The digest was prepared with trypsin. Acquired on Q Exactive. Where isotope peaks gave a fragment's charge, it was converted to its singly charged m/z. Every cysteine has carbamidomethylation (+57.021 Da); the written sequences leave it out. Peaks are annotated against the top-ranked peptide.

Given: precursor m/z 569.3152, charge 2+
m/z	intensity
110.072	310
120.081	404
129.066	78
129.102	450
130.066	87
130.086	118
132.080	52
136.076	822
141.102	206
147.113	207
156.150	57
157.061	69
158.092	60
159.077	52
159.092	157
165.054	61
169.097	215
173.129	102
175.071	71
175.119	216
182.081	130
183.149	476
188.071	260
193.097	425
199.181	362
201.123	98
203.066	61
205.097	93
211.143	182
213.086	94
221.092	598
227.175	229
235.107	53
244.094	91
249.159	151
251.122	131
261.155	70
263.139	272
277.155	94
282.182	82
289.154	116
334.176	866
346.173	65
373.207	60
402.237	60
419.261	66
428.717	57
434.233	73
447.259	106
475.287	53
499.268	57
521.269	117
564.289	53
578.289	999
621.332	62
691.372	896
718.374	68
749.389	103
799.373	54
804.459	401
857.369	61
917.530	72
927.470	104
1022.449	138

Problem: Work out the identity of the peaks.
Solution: y1+ = 175.119; y4+ = 434.233; y5+ = 521.269; y6+ = 578.289; y7+ = 691.372; y8+ = 804.459; y9+ = 917.530; b2+ = 221.092; b3+ = 334.176; b4+ = 447.259; y1-NH3+ = 158.092; y3-NH3+ = 346.173; a2+ = 193.097; SA internal = 159.077; LL-CO internal = 199.181; LL internal = 227.175; YL-CO internal = 249.159; YL internal = 277.155; imm(Y) = 136.076

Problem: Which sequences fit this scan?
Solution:
1. GYLLIGSATSR [99%]

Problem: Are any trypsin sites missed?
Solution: Missed sites: 0.